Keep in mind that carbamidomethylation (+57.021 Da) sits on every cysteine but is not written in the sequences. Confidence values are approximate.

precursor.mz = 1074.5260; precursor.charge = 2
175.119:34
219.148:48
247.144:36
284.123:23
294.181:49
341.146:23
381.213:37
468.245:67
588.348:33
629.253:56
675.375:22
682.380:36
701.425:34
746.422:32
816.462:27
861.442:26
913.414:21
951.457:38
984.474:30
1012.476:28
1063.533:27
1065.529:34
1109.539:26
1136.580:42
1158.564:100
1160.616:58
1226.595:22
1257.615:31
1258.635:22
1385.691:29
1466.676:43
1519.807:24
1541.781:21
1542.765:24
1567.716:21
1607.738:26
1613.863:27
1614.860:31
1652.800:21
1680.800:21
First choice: unknown
Measured neutral mass: 2147.037 Da

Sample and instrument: Organisms in this study: Alteromonas macleodii and Ruegeria pomeroyi DSS-3. The sample: strain: DSS-3; material: cells; medium: acetate. The proteins underwent trypsin digestion. The instrument used was Orbitrap Fusion.